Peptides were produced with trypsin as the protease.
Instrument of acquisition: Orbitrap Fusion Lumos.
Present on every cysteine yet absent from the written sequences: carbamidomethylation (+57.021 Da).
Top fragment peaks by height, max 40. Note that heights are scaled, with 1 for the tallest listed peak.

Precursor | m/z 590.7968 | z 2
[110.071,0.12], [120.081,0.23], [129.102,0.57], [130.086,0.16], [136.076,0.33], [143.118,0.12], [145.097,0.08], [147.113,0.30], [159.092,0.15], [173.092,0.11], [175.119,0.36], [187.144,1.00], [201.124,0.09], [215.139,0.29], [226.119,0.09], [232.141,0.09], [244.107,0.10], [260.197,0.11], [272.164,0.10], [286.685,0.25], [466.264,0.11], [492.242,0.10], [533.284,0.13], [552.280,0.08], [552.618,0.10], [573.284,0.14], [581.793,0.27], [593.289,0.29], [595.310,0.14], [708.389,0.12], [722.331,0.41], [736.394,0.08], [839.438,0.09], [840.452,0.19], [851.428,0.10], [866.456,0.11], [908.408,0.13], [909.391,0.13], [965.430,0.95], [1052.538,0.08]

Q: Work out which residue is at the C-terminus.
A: Lysine, symbol K.

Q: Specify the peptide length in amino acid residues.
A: Residues: 11.

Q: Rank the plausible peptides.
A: {"QGEGTLEFATK": "99%"}

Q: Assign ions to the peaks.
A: F immonium (120.081) | y1-18 (129.102) | y1-17 (130.086) | y1 (147.113) | y4 (466.264) | parent-18^2+ (581.793) | y5 (595.310) | y6 (708.389) | y8 (866.456) | y10 (1052.538)

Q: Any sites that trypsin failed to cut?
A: No missed cleavages.

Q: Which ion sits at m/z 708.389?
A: mz=708.389; ion=y6; description=the last 6 residues (LEFATK), charge 1+

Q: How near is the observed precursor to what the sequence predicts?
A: Against the calculated m/z of 590.7959, the error is +1.6 ppm.

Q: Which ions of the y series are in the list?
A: y1, y4, y5, y6, y8 and y10.